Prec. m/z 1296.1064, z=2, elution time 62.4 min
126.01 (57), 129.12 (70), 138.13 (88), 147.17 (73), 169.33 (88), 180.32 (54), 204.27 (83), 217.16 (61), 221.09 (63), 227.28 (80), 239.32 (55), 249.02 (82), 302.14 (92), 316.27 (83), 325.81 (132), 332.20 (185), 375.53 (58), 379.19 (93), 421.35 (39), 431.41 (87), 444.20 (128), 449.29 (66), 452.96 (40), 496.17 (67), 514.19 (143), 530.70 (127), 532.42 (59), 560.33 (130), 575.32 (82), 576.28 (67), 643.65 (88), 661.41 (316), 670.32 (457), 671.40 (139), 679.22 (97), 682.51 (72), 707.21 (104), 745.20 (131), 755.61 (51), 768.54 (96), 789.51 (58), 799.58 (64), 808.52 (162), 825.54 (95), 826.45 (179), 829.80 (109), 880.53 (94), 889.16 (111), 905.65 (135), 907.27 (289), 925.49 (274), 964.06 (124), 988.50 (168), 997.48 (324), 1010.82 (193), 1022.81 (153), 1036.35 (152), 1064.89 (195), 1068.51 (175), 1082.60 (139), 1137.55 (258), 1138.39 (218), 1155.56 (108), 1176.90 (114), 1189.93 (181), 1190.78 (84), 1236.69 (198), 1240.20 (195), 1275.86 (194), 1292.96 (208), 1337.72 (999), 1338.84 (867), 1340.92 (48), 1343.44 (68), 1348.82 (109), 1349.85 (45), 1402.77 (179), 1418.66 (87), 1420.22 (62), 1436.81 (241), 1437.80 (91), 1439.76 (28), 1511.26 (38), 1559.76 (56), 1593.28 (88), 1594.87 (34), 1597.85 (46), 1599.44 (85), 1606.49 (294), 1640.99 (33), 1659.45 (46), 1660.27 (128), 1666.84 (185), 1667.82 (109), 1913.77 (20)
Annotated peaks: 316.27 [y3], 444.20 [y4], 670.32 [y6], 799.58 [y7], 997.48 [y9], 1068.51 [y10], 1337.72 [y13], 1436.81 [y14], 1666.84 [y16], 249.02 [b2], 449.29 [b4], 679.22 [b6], 826.45 [b7], 925.49 [b8], 1155.56 [b10], 1594.87 [b15], 1418.66 [y14-H2O], 332.20 [b3-H2O], 431.41 [b4-H2O], 532.42 [b5-H2O], 661.41 [b6-H2O], 808.52 [b7-H2O], 907.27 [b8-H2O], 1137.55 [b10-H2O], 1236.69 [b11-H2O], 221.09 [a2], 421.35 [a4], 671.40 [y6+i], 1138.39 [b10-H2O+i], 1338.84 [y13+i], 1437.80 [y14+i], 1667.82 [y16+i]
Possible identities:
#1 TFTVTEM[Oxidation]VTEVPGDAPTEPEKPEA 99%
PTMs: oxidation on M7
Chemical formula: C112H175N25O43S
Precursor mass error: -0.5 ppm
Bond coverage: 13 of 23
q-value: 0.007
From protein: Immunoglobulin G-binding protein G (spg, P06654)
Protein positions: 347-370
Organism: Streptococcus sp.
Observed mass: 2590.198 Da
Order taken from the database: T1-F2, T3-V4, T5-E6, T9-E10, P12-D14, P16-T17, P19-E20, P22-A24

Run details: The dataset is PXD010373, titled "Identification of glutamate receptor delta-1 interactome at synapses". Origin (species): Mus musculus. The study maps proteins that bind the glutamate receptor delta-1 (GluD1) at developing synapses, to explain how it organises inhibitory synapses. GluD1 was immunoprecipitated from synaptic membrane fractions of postnatal day 15 mouse brains in three independent replicates, each compared with a control pull-down using total rabbit IgG. The protein sample was treated with trypsin for digestion. Instrument = Orbitrap Fusion Lumos; fragmentation = HCD. Expect fragment mass errors of up to 0.5 m/z.